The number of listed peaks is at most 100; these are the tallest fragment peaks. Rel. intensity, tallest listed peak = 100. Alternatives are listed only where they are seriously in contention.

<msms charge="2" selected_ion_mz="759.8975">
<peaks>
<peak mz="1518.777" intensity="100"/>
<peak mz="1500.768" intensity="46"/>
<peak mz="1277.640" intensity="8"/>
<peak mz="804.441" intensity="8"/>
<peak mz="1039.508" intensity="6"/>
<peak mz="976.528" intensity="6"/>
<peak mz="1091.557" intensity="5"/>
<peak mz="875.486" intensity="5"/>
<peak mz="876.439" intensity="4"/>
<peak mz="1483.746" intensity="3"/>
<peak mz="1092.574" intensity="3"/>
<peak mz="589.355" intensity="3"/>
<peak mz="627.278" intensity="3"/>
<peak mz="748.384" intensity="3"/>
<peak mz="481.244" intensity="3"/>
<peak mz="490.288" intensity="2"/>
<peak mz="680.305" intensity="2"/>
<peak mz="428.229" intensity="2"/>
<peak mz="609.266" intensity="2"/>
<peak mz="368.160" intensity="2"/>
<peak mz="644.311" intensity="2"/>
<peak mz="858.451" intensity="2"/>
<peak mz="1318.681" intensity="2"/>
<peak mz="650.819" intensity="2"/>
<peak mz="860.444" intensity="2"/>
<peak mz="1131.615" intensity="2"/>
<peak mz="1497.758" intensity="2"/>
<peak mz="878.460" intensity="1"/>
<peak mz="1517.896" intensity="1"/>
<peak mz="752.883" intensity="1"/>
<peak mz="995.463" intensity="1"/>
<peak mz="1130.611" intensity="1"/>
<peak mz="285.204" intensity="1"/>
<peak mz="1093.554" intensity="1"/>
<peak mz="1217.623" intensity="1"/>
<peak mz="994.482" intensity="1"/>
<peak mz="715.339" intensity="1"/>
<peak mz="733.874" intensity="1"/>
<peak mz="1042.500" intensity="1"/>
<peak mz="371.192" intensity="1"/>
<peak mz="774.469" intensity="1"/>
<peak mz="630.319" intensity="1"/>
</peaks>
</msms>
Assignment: QLWDTANTVK(+86.04)EK
Chance of being right: 85%
Other contenders: QLWDTANTVKEK(+86.04) [5%]
The fragments leave the site open.
Formula: C67H107N17O23
Calculated mass: 1517.7726 Da
Error: +5.2 ppm
Share of listed intensity explained: 61%
Bond coverage: 7 of 11
From protein: Glycogen [starch] synthase, muscle (Gys1, Q9Z1E4)
Protein's organism: Mus musculus
Measured neutral mass: 1517.780 Da
Residues the ladder does not order: Q1-L2, N7-T8, K10-K12
Annotated peaks, assuming the first:
b3 428.229
y3 490.288
y4 589.355
b5-NH3 627.278
y10-H2O++ 630.319
b5 644.311
b6 715.339
y6 804.441
y7-NH3 858.451
y7 875.486
y8 976.528
y9 1091.557
y10 1277.640
parent 1518.777

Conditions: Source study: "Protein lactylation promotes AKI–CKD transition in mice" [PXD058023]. The origin of the sample is Mus musculus. Digestion was done with trypsin. Data acquired on timsTOF Pro. Peaks come from MaxQuant's processed lists, in which most multiply charged fragments are given as 1+.